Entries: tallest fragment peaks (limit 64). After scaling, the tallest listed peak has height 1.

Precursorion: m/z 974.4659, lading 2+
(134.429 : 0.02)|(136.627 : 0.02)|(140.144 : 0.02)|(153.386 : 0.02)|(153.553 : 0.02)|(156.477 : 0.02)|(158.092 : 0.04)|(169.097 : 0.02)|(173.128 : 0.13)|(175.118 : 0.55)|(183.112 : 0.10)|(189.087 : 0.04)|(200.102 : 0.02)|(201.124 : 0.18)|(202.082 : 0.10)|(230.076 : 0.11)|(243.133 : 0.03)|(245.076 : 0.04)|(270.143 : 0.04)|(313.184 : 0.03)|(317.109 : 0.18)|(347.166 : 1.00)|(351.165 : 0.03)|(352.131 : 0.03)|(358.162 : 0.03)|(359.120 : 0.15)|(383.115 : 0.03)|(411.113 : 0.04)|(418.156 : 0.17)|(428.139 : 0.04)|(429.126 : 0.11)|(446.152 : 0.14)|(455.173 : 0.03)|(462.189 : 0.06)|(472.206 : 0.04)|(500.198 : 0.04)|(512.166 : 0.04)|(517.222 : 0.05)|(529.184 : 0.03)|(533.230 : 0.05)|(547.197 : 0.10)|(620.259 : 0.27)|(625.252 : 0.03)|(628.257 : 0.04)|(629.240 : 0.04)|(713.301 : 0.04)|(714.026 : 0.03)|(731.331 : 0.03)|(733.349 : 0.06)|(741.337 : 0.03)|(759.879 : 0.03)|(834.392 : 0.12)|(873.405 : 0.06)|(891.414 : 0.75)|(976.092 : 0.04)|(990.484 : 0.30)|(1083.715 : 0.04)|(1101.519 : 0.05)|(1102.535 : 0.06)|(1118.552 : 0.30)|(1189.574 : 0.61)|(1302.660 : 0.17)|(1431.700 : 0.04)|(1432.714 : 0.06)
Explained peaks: y1 +R = 175.118 | y3 +GD = 347.166 | y4 +N(+0.98) = 462.189 | y5 +A = 533.230 | y6 +S = 620.259 | y7 +I = 733.349 | y8 +T = 834.392 | y9 +G = 891.414 | y10 +V = 990.484 | y11 +Q = 1118.552 | y12 +A = 1189.574 | y13 +I = 1302.660 | y14 +E = 1431.700 | b2 +VT = 201.124 | b5 +SND = 517.222 | y1-NH3 = 158.092 | y9-H2O = 873.405 | y11-NH3 = 1101.519 | b2-H2O = 183.112 | b3-H2O = 270.143 | b5-NH3 = 500.198 | b6-H2O = 628.257 | b6-NH3 = 629.240 | b7-H2O = 741.337 | a2 = 173.128 | int. TS = 189.087 | int. AQ = 200.102 | int. SN = 202.082 | int. ND = 230.076 | int. EI = 243.133 | int. DE = 245.076 | int. IAQ = 313.184 | int. SND = 317.109 | int. DEI = 358.162 | int. NDE = 359.120 | int. TSND = 418.156 | int. SNDE = 446.152 | y14 13C = 1432.714
First choice: VTSNDEIAQVGTISAN(+0.98)GDR - near certain, 99%
Precursor mass error: -0.5 ppm
Intensity explained: 87%
Bonds covered: 14 of 18
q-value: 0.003
Source protein: Chaperonin GroEL (groL, A0A3G8M9V8)
Protein positions: 138-156
Measured neutral mass: 1946.917 Da

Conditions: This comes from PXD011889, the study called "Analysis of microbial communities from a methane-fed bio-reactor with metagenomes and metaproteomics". Urea lysis with sonication, reduction/alkylation, two-step trypsin digestion, high-pH reverse-phase fractionation pooled into four fractions; nanoLC (EASY-nLC 1000) C18 gradient, NSI, Q Exactive Plus data-dependent MS/MS (top 20). The sample: organism: bioreactor microbial community (Methylocystis, Pseudoxanthomonas, Meiothermus); treatment: methane with selenate as electron acceptor. The peptides come from proteins digested with trypsin. The peptide ions were fragmented by HCD; the mass spectrometer was Q Exactive Plus.